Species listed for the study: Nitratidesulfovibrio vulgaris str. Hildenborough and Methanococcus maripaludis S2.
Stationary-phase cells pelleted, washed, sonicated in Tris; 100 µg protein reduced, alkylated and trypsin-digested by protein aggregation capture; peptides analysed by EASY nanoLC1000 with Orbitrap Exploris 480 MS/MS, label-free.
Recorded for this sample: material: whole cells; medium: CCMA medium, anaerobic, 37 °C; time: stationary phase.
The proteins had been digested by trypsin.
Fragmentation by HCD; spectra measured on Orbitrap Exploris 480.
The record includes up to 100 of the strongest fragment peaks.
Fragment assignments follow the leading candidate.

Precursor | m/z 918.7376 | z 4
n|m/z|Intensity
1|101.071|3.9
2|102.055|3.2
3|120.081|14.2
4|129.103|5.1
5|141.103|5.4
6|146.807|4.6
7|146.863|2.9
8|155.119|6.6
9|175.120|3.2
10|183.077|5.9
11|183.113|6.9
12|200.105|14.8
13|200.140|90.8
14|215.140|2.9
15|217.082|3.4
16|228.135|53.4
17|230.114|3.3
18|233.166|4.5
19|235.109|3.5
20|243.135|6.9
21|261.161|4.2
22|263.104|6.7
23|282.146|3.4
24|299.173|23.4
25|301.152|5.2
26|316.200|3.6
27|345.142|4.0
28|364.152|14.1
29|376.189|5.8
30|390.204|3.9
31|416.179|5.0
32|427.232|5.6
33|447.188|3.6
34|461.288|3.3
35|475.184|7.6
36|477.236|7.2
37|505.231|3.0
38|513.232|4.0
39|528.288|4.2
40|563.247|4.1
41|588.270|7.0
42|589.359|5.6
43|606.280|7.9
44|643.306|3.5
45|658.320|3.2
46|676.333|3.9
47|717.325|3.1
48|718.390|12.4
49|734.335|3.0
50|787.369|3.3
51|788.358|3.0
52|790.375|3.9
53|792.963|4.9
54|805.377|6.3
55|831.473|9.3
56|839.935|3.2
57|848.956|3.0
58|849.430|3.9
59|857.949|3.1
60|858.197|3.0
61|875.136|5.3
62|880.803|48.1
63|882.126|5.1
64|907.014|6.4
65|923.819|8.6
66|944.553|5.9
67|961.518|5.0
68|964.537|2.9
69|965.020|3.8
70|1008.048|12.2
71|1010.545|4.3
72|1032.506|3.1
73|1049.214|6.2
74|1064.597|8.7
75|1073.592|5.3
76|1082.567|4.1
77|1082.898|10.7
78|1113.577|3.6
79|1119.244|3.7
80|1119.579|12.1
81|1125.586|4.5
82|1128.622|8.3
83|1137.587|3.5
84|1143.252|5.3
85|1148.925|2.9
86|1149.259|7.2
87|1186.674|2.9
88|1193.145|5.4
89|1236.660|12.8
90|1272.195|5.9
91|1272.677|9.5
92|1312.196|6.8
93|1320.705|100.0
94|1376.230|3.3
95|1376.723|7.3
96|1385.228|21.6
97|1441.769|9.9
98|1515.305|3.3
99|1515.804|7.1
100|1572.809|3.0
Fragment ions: 101.07: imm. Q | 102.06: imm. E | 120.08: imm. F | 175.12: y1 | 200.11: internal AQ | 200.14: a2 | 215.14: internal LE-CO | 217.08: internal TD | 228.14: b2 | 230.11: internal QT | 233.17: internal FL-CO | 235.11: internal DF-CO | 243.14: internal LE | 261.16: internal FL | 263.10: internal DF | 282.15: b3-NH3 | 299.17: b3 | 301.15: internal AQT | 345.14: internal QTD | 364.15: internal TDF | 376.19: internal DFL | 390.20: internal FLE | 416.18: internal AQTD | 427.23: b4 | 461.29: y4 | 477.24: internal TDFL | 505.23: internal DFLE | 513.23: internal PASEQ | 528.29: b5 | 643.31: b6 | 718.39: y6 | 790.38: b7 | 792.96: y13^2+ | 831.47: y7 | 880.80: y23^3+ | 907.01: y15^2+ | 923.82: y24^3+ | 944.55: y8 | 961.52: y25^3+ | 964.54: y16^2+ | 1008.05: y17^2+ | 1010.55: y26^3+ | 1032.51: b9 | 1064.60: y18^2+ | 1073.59: y9 | 1082.57: y28^3+ | 1082.90: y28^3+ iso1 | 1128.62: y19^2+ | 1148.93: y30^3+ | 1149.26: y30^3+ iso1 | 1186.67: y10 | 1193.15: y20^2+ | 1236.66: y21^2+ | 1272.20: y22^2+ | 1312.20: y23-NH3^2+ | 1320.71: y23^2+ | 1376.23: y24-H2O^2+ | 1376.72: y24-NH3^2+ | 1385.23: y24^2+ | 1441.77: y25^2+ | 1515.31: y26^2+ | 1515.80: y26^2+ iso1 | 1572.81: y27^2+
Candidate sequences: {"NIAQTDFLEPASEQLSDIDRELLELIEQSKAR": "probable, 90%"}
Modified residues: none; Formula: C158H259N43O57; Calculated monoisotopic mass: 3670.8690 Da; Matched intensity: 79%; Backbone bonds with an ion: 24 of 31; Species: Methanococcus maripaludis; Precursor neutral mass: 3670.921 Da; Order not fixed by the main ion series: N1-I2, I18-D19, R20-L22, E27-Q28, S29-A31